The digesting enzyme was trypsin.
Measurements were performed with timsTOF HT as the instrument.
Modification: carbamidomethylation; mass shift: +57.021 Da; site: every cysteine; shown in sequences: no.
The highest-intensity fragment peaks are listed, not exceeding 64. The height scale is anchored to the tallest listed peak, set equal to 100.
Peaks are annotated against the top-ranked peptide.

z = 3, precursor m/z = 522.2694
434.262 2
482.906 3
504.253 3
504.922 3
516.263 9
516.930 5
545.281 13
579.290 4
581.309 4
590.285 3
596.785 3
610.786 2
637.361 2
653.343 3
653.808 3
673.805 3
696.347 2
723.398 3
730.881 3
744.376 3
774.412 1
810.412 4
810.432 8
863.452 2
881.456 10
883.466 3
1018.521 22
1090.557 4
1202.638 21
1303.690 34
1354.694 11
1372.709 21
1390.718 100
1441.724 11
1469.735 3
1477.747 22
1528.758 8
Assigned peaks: 434.262: y4, 723.398: y7 +STT, 810.412: y8 +S, 881.456: y9 +A, 1018.521: y10 +H, 545.281: y11²⁺ +A, 1202.638: y12 +L, 1303.690: y13 +T, 1390.718: y14 +S, 1477.747: y15 +S, 863.452: y9-H2O, 1372.709: y14-H2O, 516.263: precursor-H2O³⁺
Match: SSSTLAHASSTTSLSK
Assignment confidence: near certain
Formula: C63H109N19O27 | Precursor mass error: +7.9 ppm | Explained intensity: 73% | Backbone bonds with an ion: 10 of 15 | Stretches of unproven order: S10-T12, S13-K16